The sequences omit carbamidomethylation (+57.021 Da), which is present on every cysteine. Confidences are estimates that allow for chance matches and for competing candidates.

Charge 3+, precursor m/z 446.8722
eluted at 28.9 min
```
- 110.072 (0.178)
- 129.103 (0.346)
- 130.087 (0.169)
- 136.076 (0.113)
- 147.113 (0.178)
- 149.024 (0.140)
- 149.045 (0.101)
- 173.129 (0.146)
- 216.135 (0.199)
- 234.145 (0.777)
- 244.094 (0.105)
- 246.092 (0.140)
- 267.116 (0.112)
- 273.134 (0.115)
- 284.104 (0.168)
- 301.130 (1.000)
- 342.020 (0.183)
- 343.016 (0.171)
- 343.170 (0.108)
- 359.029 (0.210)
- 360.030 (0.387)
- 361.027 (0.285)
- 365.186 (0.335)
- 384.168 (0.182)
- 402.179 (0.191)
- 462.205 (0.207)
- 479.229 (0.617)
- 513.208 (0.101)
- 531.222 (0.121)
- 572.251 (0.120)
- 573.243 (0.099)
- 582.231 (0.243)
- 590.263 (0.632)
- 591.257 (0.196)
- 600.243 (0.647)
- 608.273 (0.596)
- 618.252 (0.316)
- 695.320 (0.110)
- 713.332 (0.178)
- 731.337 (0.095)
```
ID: YHTESLQ[Deamidated]NMSK, 0.95
Modifications: deamidation on Q7
Elemental formula: C56H87N15O21S
Mass error: +1.9 ppm
Backbone bonds with an ion: 9 of 10
Protein's organism: Homo sapiens
Order not fixed by the main ion series: Y1-H2
Annotated peaks:
ion	m/z
y1	147.11
y2	234.15
y3	365.19
y4	479.23
y5	608.27
b2	301.13
b3	402.18
b4	531.22
b5	618.25
b6	731.34
y1-H2O	129.10
y1-NH3	130.09
y2-H2O	216.14
y4-NH3	462.21
y5-H2O	590.26
b3-H2O	384.17
b4-H2O	513.21
b5-H2O	600.24
b6-H2O	713.33
a2	273.13
Q[Deamidated]N internal	244.09
NM internal	246.09
Imm-H	110.07
Imm-Y	136.08

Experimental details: Species: Homo sapiens. Proteins were digested with trypsin. Fragmentation: HCD.